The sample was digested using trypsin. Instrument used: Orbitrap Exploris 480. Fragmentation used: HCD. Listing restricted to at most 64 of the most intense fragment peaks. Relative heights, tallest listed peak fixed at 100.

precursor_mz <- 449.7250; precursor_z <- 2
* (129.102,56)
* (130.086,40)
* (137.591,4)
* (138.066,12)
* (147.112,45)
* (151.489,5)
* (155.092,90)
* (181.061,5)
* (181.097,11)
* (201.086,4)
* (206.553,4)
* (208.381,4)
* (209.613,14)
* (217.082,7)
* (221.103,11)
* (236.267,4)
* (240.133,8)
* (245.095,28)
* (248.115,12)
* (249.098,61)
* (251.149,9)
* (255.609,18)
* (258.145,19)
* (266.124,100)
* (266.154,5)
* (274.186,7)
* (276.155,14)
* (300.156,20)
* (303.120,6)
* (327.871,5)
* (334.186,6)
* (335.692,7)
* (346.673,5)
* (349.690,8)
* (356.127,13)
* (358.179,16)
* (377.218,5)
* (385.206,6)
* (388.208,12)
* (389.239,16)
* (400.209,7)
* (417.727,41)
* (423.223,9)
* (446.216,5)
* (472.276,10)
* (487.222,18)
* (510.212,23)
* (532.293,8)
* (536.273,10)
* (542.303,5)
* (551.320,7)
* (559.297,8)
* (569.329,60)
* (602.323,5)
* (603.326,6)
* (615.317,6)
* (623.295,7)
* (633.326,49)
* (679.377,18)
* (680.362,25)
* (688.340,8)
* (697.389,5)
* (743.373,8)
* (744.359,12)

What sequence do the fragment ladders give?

The neutral mass is 897.435 Da for the 2+ precursor at m/z 449.7250.

y fragments, read from the C-terminus, starting with one water and one proton (19.018):
y1 147.112: +128.094 = K
y2 276.155: +129.043 = E
y3 389.239: +113.084 = L/I
y4 536.273: +147.034 = M(+15.99)
y5 633.326: +97.053 = P
Subtract the last y ion from the whole peptide (MH+): 265.12 = a mass that would fit H + Q

Here is the b series, read from the N-terminus and starting from a proton (1.007):
b2 266.124: +265.117 = a mass that would fit H + Q
b4 510.212: +244.088 = a mass that would fit D + E, or M(+15.99) + P
b5 623.295: +113.083 = L/I
MH+ less water exceeds the last b ion by 257.14, corresponding to a mass that would fit E + K, or R + T

The steps fix <gap 265.117>PM(ox)LEK, where a mass stands for residues that they leave open. Each L may be isoleucine.

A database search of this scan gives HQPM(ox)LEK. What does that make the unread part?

265.117: HQ, 265.117 by calculation
The peptide's calculated mass is 897.438 Da.

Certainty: secure, 99%
Identified fragments: {"147.112": "y1", "276.155": "y2", "389.239": "y3", "536.273": "y4", "633.326": "y5", "266.124": "b2", "510.212": "b4", "255.609": "b4(2+)", "623.295": "b5", "129.102": "y1-H2O", "130.086": "y1-NH3", "258.145": "y2-H2O", "472.276": "y4-CH4SO", "569.329": "y5-CH4SO", "615.317": "y5-H2O", "697.389": "y6-CH4SO", "743.373": "y6-H2O", "744.359": "y6-NH3", "248.115": "b2-H2O", "249.098": "b2-NH3", "446.216": "b4-CH4SO", "559.297": "b5-CH4SO", "688.340": "b6-CH4SO", "417.727": "precursor-CH4SO(2+)", "245.095": "int(PM(ox))", "358.179": "int(PM(ox)L)", "487.222": "int(PM(ox)LE)"}